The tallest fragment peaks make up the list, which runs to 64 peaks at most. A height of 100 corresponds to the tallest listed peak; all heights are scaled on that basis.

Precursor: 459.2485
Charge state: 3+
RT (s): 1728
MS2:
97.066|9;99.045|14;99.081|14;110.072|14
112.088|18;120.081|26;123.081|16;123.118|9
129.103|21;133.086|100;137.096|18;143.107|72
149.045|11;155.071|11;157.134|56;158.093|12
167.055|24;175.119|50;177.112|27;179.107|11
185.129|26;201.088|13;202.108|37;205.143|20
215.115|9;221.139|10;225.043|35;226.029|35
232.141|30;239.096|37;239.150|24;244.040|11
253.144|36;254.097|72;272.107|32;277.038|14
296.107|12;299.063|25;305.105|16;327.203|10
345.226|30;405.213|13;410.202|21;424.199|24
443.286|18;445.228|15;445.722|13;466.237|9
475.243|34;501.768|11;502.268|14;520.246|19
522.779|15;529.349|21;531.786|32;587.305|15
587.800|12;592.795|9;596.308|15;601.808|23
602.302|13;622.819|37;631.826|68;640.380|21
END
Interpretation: IAEIPVGEALIGR, carrying a calcium ion in place of two protons (+37.947 Da) at an undetermined site (prob. 90%)
Species: Nitrospira moscoviensis
Measured neutral mass: 1374.724 Da
Peak annotations:
631.826: y12 2+
157.134: a2
175.119: y1
622.819: y12-H2O 2+
475.243: y9 2+
531.786: y10 2+
232.141: y2
345.226: y3
185.129: b2
529.349: y5
112.088: Imm-R-NH3
587.305: y11-H2O 2+
522.779: y10-H2O 2+
596.308: y11 2+
587.800: y11-NH3 2+
158.093: y1-NH3
466.237: y9-H2O 2+
215.115: y2-NH3

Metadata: Origin (species): Nitrospira moscoviensis. Sample conditions: strain: M-1; genome: NZ_CP011801.1; material: cells; medium: NOB mineral salts medium with nitrite; setting: membrane bioreactor, steady state; extract: membrane protein fraction (DDM solubilised). Protease: trypsin. Data acquired on Q Exactive.